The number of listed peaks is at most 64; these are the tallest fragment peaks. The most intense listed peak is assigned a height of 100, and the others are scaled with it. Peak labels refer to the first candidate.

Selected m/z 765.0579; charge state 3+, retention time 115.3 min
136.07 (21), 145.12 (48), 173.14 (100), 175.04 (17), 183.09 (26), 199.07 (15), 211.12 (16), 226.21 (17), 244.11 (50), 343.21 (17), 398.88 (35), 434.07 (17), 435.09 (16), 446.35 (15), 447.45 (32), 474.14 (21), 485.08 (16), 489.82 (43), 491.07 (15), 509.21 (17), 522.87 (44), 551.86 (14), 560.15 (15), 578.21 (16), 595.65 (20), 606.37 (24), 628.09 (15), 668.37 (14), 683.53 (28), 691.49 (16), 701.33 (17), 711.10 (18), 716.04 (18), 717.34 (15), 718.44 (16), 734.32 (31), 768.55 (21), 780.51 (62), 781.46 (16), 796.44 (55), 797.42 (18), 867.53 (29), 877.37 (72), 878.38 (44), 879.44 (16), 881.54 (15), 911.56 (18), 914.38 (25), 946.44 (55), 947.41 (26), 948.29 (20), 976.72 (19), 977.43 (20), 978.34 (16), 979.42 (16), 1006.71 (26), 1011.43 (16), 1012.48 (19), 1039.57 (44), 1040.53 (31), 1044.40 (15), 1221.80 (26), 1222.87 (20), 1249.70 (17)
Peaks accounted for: 509.21 (y4), 780.51 (y7 +PSS), 947.41 (y8 +S[+79.9663]), 1044.40 (y9 +P), 522.87 (y9 2+), 628.09 (y11 2+ +PL), 977.43 (y17 2+), 173.14 (b2 +TA), 244.11 (b3 +A), 701.33 (b7), 911.56 (b9 +PL), 1039.57 (b10 +Q), 1249.70 (b12 +PL), 946.44 (y9-H3PO4), 226.21 (b3-H2O), 145.12 (a2), 1040.53 (b10 13C)
Proposed peptides: {"TAAPGRFPLQPLPS[+79.9663]PSSTFNK": 0.50, "TAAPGRFPLQPLPSPSS[+79.9663]TFNK": 0.20, "TAAPGRFPLQPLPSPSST[+79.9663]FNK": 0.15, "TAAPGRFPLQPLPSPS[+79.9663]STFNK": 0.10}
Positional isomers that this scan does not fully resolve.
Observed mass: 2292.152 Da

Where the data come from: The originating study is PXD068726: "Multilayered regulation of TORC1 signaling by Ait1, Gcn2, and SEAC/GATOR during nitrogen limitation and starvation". Organism of origin: Saccharomyces cerevisiae. The study examines how the TORC1 regulators Ait1, Gcn2 and SEAC/GATOR tune TORC1 signalling in budding yeast as cells shift from glutamine to proline medium and then to complete nitrogen starvation. Phosphoproteomics, with total protein measured from the enrichment flow-through, is compared across mutant strains and nitrogen conditions. Protease: trypsin. Data were collected on Orbitrap Fusion Lumos. Low-resolution MS/MS; allow 0.5 m/z on fragment masses.